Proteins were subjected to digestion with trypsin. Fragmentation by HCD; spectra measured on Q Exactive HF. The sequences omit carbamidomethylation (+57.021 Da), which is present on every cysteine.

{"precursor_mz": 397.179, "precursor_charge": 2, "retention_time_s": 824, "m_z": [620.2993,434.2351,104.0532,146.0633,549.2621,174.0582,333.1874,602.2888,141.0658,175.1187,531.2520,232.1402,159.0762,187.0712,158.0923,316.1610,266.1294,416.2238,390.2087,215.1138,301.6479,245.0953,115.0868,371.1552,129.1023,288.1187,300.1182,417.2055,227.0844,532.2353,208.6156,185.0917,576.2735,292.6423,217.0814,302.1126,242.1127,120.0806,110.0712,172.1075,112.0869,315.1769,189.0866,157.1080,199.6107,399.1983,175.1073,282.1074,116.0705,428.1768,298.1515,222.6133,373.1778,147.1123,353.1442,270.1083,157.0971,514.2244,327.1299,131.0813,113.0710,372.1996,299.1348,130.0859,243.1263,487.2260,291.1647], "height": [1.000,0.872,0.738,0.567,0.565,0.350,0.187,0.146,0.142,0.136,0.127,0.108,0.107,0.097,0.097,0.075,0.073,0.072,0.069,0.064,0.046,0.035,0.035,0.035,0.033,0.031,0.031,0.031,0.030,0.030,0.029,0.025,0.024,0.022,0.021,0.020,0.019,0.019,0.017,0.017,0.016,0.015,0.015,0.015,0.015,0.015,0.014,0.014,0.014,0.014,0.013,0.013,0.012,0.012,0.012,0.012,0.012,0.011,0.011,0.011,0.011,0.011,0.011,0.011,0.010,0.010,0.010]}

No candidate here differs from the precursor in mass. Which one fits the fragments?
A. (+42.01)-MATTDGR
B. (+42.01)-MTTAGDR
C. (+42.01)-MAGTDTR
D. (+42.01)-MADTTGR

D

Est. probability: 99%
Fragment assignments: 175.1187 (y1); 232.1402 (y2); 333.1874 (y3); 434.2351 (y4); 549.2621 (y5); 620.2993 (y6); 174.0582 (b1); 245.0953 (b2); 157.1080 (y1-18); 158.0923 (y1-17); 215.1138 (y2-17); 315.1769 (y3-18); 316.1610 (y3-17); 416.2238 (y4-18); 417.2055 (y4-17); 208.6156 (y4-18^2+); 531.2520 (y5-18); 532.2353 (y5-17); 266.1294 (y5-18^2+); 602.2888 (y6-18); 301.6479 (y6-18^2+); 227.0844 (b2-18); 146.0633 (a1); 131.0813 (internal TG-28); 141.0658 (internal TG-18); 159.0762 (internal TG); 187.0712 (internal AD); 189.0866 (internal DT-28); 217.0814 (internal DT); 270.1083 (internal ADT-18); 288.1187 (internal ADT); 104.0532 (immonium M); 112.0869 (immonium R-17)